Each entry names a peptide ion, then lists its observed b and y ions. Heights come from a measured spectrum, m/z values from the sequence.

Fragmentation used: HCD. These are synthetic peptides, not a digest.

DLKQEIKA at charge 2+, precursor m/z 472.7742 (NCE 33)
218.150=100% <y2>
229.118=15% <b2>
307.661=5% <b5²⁺>
331.234=30% <y3>
357.213=12% <b3>
358.719=47% <y6²⁺>
415.261=42% <y7²⁺>
460.277=16% <y4>
485.272=28% <b4>
588.335=45% <y5>
614.314=80% <b5>
716.430=80% <y6>
727.398=30% <b6>

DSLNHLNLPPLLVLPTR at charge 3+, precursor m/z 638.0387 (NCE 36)
175.119=17% <y1>
276.167=7% <y2>
373.219=45% <y3>
454.235=17% <b8²⁺>
454.800=11% <y8²⁺>
486.303=50% <y4>
502.762=26% <b9²⁺>
503.326=36% <y9²⁺>
551.288=16% <b10²⁺>
567.252=22% <b5>
585.372=61% <y5>
607.830=11% <b11²⁺>
680.336=33% <b6>
698.456=43% <y6>
794.379=71% <b7>
811.540=24% <y7>
907.463=100% <b8>
908.593=57% <y8>
1005.646=13% <y9>
1214.653=8% <b11>

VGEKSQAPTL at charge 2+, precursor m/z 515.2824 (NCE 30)
132.102=16% <y1>
157.097=10% <b2>
233.150=16% <y2>
286.140=5% <b3>
315.166=4% <b6²⁺>
330.202=77% <y3>
350.685=8% <b7²⁺>
399.211=11% <b8²⁺>
401.239=8% <y4>
414.235=4% <b4>
449.735=11% <b9²⁺>
501.267=2% <b5>
616.330=1% <y6>
629.325=11% <b6>
700.362=100% <b7>
744.425=4% <y7>
797.415=2% <b8>
873.468=4% <y8>
898.463=12% <b9>
930.489=13% <y9>

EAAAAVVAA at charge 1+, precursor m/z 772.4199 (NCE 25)
201.087=4% <b2>
272.124=20% <b3>
343.161=31% <b4>
359.229=4% <y4>
414.198=71% <b5>
430.266=4% <y5>
501.303=2% <y6>
513.267=100% <b6>
572.340=2% <y7>
612.335=49% <b7>
683.372=76% <b8>

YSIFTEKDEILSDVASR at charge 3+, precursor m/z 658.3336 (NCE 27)
175.119=5% <y1>
251.103=18% <b2>
262.151=5% <y2>
317.661=2% <y6²⁺>
333.188=19% <y3>
364.187=5% <b3>
374.203=7% <y7²⁺>
430.745=2% <y8²⁺>
432.257=24% <y4>
511.255=3% <b4>
547.283=32% <y5>
557.259=7% <b9²⁺>
613.801=5% <b10²⁺>
616.828=5% <y11²⁺>
634.315=100% <y6>
670.343=2% <b11²⁺>
681.349=8% <y12²⁺>
713.859=2% <b12²⁺>
731.873=21% <y13²⁺>
741.345=2% <b6>
747.400=48% <y7>
771.372=2% <b13²⁺>
805.407=55% <y14²⁺>
860.484=7% <y8>
861.949=29% <y15²⁺>
905.465=22% <y16²⁺>
984.467=2% <b8>
989.526=4% <y9>
1104.553=9% <y10>
1113.510=31% <b9>
1226.594=27% <b10>
1232.648=1% <y11>

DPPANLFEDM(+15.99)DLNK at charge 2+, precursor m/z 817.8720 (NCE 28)
147.113=27% <y1>
213.087=58% <b2>
261.156=24% <y2>
310.140=30% <b3>
374.240=9% <y3>
381.177=31% <b4>
489.267=10% <y4>
495.220=17% <b5>
608.304=48% <b6>
636.302=23% <y5>
711.832=77% <y12²⁺>
751.329=22% <y6>
755.372=17% <b7>
760.359=100% <y13²⁺>
880.372=37% <y7>
884.415=7% <b8>
1027.440=82% <y8>
1140.524=27% <y9>
1254.567=24% <y10>
1325.604=16% <y11>
1374.588=6% <b12>
1422.657=35% <y12>

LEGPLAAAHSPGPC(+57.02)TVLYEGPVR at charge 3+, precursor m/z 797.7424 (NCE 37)
175.119=26% <y1>
186.124=3% <y3²⁺>
243.134=38% <b2>
300.155=10% <b3>
371.240=6% <y3>
397.208=4% <b4>
428.262=100% <y4>
551.288=6% <b12²⁺>
557.304=41% <y5>
645.829=9% <y11²⁺>
720.367=91% <y6>
722.866=18% <y13²⁺>
766.382=9% <y14²⁺>
833.452=95% <y7>
834.912=4% <y15²⁺>
860.462=9% <b9>
932.520=33% <y8>
941.467=5% <y18²⁺>
947.495=6% <b10>
1033.568=31% <y9>
1075.047=4% <y21²⁺>
1101.569=5% <b12>
1193.598=13% <y10>
1290.651=13% <y11>
1347.673=16% <y12>
1444.725=79% <y13>
1531.757=22% <y14>
1668.816=6% <y15>

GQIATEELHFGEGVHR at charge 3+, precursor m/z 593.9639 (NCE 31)
175.119=13% <y1>
186.087=100% <b2>
299.171=15% <b3>
312.178=6% <y2>
370.208=2% <b4>
411.246=1% <y3>
468.268=10% <y4>
469.733=20% <y8²⁺>
526.275=13% <y9²⁺>
590.797=10% <y10²⁺>
597.310=3% <y5>
654.332=28% <y6>
655.318=20% <y11²⁺>
705.842=49% <y12²⁺>
741.360=85% <y13²⁺>
797.902=48% <y14²⁺>
801.400=33% <y7>
938.459=23% <y8>
1051.543=6% <y9>
1180.586=3% <y10>
1309.628=1% <y11>

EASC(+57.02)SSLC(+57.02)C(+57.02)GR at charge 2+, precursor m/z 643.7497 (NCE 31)
175.119=5% <y1>
201.087=13% <b2>
232.140=12% <y2>
288.119=2% <b3>
392.171=20% <y3>
500.194=10% <y8²⁺>
535.182=3% <b5>
543.710=7% <y9²⁺>
552.202=57% <y4>
665.286=33% <y5>
752.318=65% <y6>
839.350=100% <y7>
999.380=28% <y8>
1086.412=29% <y9>

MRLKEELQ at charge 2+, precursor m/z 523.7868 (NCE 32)
147.076=100% <y1>
260.160=25% <y2>
288.149=9% <b2>
380.216=9% <y6²⁺>
394.210=18% <b6²⁺>
401.233=7% <b3>
450.752=37% <b7²⁺>
529.328=17% <b4>
658.370=26% <b5>
759.425=26% <y6>
787.413=94% <b6>
900.497=60% <b7>

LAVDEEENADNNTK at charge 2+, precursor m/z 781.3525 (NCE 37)
147.113=8% <y1>
185.128=100% <b2>
248.160=15% <y2>
284.197=5% <b3>
362.203=20% <y3>
399.224=5% <b4>
476.246=39% <y4>
591.273=31% <y5>
662.310=25% <y6>
776.353=27% <y7>
905.396=22% <y8>
1034.438=20% <y9>
1163.481=12% <y10>
1278.508=26% <y11>
1377.576=6% <y12>
1448.614=2% <y13>

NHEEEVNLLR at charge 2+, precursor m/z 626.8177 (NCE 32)
175.119=15% <y1>
252.109=76% <b2>
288.203=4% <y2>
381.152=18% <b3>
401.287=3% <y3>
510.194=4% <b4>
515.330=12% <y4>
569.796=48% <y9²⁺>
614.398=17% <y5>
639.237=5% <b5>
738.305=3% <b6>
743.441=22% <y6>
852.348=2% <b7>
872.484=62% <y7>
1001.526=100% <y8>
1078.516=1% <b9>

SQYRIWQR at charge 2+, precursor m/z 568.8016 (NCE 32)
175.119=100% <y1>
216.098=80% <b2>
268.135=6% <b4²⁺>
303.178=15% <y2>
379.161=6% <b3>
379.725=5% <y5²⁺>
417.716=3% <b6²⁺>
461.256=14% <y6²⁺>
481.746=4% <b7²⁺>
489.257=44% <y3>
525.286=4% <y7²⁺>
535.262=27% <b4>
602.341=50% <y4>
648.346=20% <b5>
758.442=2% <y5>
834.426=34% <b6>
962.484=56% <b7>